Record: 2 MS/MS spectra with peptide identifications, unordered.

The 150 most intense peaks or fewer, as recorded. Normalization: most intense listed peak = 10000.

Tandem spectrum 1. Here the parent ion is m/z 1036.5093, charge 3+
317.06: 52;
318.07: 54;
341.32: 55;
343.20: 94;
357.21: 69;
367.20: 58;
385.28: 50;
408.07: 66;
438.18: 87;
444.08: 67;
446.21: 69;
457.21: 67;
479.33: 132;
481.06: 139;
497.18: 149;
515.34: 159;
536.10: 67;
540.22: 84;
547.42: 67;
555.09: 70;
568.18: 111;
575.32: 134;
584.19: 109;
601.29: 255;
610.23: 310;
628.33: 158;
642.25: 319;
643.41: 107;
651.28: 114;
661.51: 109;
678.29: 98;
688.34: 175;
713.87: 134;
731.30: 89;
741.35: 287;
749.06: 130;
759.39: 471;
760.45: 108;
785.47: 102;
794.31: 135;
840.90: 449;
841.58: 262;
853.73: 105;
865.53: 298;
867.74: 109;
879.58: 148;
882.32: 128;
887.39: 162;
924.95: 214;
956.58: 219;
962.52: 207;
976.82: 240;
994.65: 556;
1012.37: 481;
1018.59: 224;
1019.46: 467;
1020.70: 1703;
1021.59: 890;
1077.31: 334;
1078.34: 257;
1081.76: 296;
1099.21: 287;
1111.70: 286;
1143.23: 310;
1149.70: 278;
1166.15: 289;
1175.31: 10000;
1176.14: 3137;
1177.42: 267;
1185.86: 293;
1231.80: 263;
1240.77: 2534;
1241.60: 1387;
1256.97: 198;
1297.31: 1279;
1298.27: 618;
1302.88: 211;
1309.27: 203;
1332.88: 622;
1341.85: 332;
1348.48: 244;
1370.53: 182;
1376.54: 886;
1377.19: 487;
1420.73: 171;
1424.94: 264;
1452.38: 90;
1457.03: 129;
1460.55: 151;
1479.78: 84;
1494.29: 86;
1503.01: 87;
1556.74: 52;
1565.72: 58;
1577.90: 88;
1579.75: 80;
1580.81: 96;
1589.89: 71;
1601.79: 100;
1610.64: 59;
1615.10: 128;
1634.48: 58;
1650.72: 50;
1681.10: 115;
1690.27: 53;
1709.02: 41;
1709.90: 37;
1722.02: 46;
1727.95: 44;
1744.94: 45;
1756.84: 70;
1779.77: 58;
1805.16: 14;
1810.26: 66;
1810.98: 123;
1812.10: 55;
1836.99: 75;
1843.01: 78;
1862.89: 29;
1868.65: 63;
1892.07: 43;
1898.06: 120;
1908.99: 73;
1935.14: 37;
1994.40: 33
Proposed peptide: EGAVSALMPVLPYVPVAPDAGDRFDYDSR [90%]
Modifications: none | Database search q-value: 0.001 | Measured neutral mass: 3106.506 Da
Interpreted peaks:
601.29	y10^2
610.23	b7-H2O
741.35	b8-H2O
759.39	b8
760.45	b8+i
840.90	y15^2
1020.70	y18^2
1077.31	y19^2
1166.15	y21-H2O^2
1175.31	y21^2
1231.80	y22-H2O^2
1240.77	y22^2
1297.31	y23^2
1332.88	y24^2
1376.54	y25^2

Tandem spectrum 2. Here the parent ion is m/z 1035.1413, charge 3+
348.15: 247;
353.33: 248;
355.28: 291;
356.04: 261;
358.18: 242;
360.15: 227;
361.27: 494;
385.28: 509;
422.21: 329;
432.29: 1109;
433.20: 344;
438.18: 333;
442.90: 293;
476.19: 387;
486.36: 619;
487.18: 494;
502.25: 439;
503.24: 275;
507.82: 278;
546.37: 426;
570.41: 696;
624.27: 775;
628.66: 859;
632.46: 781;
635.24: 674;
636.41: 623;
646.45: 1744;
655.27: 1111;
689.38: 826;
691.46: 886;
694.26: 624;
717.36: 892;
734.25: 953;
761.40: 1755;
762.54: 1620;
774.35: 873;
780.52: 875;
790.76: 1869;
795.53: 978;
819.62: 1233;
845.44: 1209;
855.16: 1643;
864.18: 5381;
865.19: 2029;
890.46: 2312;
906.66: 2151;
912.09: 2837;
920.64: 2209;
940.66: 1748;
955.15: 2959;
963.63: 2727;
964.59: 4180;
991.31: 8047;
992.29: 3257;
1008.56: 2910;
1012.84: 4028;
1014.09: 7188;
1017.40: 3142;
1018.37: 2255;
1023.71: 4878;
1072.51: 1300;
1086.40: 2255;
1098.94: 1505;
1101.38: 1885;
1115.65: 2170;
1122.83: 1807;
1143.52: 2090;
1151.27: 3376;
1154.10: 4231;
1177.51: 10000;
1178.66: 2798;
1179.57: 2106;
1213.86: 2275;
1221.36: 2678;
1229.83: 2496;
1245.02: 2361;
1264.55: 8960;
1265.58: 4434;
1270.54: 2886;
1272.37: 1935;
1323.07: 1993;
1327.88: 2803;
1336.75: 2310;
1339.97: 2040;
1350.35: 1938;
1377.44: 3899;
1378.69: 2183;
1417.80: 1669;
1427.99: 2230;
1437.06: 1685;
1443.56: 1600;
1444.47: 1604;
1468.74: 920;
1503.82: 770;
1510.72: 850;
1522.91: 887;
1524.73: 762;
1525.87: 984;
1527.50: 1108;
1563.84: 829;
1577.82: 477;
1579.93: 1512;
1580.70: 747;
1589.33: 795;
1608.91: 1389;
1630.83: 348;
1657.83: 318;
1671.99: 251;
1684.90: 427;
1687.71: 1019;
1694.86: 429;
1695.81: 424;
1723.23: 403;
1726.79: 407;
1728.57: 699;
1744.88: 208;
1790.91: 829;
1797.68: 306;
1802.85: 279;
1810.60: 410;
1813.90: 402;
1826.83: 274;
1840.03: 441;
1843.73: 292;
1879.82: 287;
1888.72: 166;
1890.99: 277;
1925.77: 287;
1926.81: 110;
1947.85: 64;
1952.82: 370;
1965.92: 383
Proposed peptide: IPFKEPSPDEEFYM[Oxidation]ISGETEDTIAEGR [99%]
Modifications: oxidation on M14 | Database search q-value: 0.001 | Measured neutral mass: 3102.402 Da
Interpreted peaks:
358.18	b3
361.27	y3
432.29	y4
433.20	y4+i
486.36	b4
635.24	b11^2
646.45	y6
689.38	y13^2
761.40	y7
790.76	b13^2
864.18	b14^2
890.46	y8
920.64	b15^2
955.15	b16-H2O^2
991.31	y9
992.29	y9+i
1177.51	y11
1178.66	y11+i
1229.83	b21^2
1245.02	y22^2
1264.55	y12
1265.58	y12+i
1336.75	b23^2
1377.44	y13
1437.06	b25^2
1524.73	y14
1687.71	y15
1726.79	b14
1840.03	b15
1965.92	b17-H2O

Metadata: The sample material stems from Arabidopsis thaliana. Proteins were proteolysed with trypsin. Data were collected on LTQ Orbitrap Velos. MS2 resolution: low (0.5 m/z tolerance).